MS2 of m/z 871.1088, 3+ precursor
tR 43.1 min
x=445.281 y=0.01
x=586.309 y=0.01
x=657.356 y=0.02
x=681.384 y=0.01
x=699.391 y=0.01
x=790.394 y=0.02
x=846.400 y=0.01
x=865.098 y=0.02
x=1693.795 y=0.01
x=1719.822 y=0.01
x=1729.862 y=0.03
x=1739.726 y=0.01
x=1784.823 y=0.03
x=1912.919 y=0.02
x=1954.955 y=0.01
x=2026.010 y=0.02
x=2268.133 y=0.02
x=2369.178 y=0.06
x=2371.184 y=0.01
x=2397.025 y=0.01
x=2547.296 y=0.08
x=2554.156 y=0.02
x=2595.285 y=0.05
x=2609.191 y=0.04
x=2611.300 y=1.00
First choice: ELTELLKSPENYKDFM(+15.99)PDGLQK
Confidence: very likely
Chemical formula: C116H183N27O39S; Error: +6.1 ppm; From protein: SRPBCC family protein (D1631_08195, A0A3M7TEG5); Protein positions: 16-37
Assignments: p at 2611.300 | y20 at 2369.178 | y15 at 1784.823 | y16 at 1912.919 | y19 at 2268.133 | p-H2O 3+ at 865.098 | y17 at 2026.010 | y6 at 657.356 | y20 3+ at 790.394 | b6 at 699.391 | b16 at 1954.955 | b5 at 586.309 | b6-H2O at 681.384 | y4 at 445.281

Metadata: The sample comes from Chryseobacterium nematophagum. Conditions of this sample: material: culture supernatant (secreted proteins); time: overnight culture; extract: TCA precipitation. Protein cleavage by trypsin. Spectra were acquired on timsTOF HT.